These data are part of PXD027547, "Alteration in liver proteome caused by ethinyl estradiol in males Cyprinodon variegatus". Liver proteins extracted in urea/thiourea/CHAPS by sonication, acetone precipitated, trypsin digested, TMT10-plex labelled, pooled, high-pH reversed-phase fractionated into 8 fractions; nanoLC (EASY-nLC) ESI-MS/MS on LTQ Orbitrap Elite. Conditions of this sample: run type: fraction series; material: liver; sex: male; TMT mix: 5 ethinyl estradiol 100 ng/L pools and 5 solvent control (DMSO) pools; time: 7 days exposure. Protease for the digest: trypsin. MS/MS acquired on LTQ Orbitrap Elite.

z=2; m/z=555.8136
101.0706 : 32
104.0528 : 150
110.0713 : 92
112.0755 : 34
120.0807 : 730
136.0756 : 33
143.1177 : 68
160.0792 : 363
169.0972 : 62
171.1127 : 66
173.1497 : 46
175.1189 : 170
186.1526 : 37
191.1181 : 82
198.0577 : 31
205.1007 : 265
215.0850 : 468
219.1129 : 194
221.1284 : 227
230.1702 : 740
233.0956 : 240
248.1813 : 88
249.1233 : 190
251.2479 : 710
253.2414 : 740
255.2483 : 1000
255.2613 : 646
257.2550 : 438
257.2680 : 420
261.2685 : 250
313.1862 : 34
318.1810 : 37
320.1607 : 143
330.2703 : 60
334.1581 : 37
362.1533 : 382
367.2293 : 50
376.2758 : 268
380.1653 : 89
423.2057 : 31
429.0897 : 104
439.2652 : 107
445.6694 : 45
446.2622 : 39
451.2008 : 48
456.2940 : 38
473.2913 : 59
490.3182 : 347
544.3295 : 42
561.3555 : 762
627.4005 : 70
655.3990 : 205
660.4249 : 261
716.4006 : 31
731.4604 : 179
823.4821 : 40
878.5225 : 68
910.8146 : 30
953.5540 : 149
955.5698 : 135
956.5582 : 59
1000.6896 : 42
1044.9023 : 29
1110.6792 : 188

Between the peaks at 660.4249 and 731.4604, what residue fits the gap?
With a residue mass of 71.0371, alanine (A) matches the gap of 71.0355.

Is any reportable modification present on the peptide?
Modified: yes (a TMT 6/10/11-plex tag on K8).

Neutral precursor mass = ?
1109.613 Da, from (m/z − 1.00728) × 2.

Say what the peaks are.
104.0528 is immonium M; 120.0807 is immonium F; 205.1007 is a2+; 215.0850 is b2-H2O+; 230.1702 is cleaved tag; 233.0956 is b2+; 318.1810 is internal FAV; 320.1607 is internal TFA; 362.1533 is b3-H2O+; 376.2758 is y1+; 380.1653 is b3+; 423.2057 is a4+; 451.2008 is b4+; 473.2913 is y2-NH3+; 490.3182 is y2+; 544.3295 is y3-NH3+; 561.3555 is y3+; 660.4249 is y4+; 731.4604 is y5+; 878.5225 is y6+

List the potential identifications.
MTFAVANK[+229.1629], probability 99%

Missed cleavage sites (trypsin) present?
The peptide contains none.

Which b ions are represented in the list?
b2, b3 and b4.